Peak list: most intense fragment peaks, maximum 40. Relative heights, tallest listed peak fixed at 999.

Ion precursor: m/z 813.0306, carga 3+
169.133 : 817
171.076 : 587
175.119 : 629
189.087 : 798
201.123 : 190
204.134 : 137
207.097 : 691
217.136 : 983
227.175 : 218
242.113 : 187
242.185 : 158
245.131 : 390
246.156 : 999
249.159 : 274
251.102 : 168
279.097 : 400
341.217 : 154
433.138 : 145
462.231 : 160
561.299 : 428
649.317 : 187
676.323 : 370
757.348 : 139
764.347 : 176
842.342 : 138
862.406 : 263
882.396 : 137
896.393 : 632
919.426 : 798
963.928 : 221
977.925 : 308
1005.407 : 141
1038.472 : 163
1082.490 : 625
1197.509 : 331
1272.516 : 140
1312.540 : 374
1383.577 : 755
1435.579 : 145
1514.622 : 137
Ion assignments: y2 +ST (207.097), b2 +YD (279.097), b5 +LKE (649.317), b6 +D (764.347), b16++ (896.393), b17++ +Y (977.925), y2-H2O (189.087), a2 (251.102)
Top hit: YDLKEDSVSWTHSGGEYYIST
Match confidence: strong, 90%
Modified residues: none; Monoisotopic mass: 2436.0758 Da; Explained intensity: 23%; Species: Saccharomyces cerevisiae; Precursor neutral mass: 2436.070 Da; Specificity: one end was not made by the enzyme; Stretches of unproven order: Y1-D2, L3-E5, S7-E16, Y18-I19, S20-T21

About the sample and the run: Sampled organism(s): Saccharomyces cerevisiae. Enzyme used for proteolysis: trypsin. The instrument used was Q Exactive HF.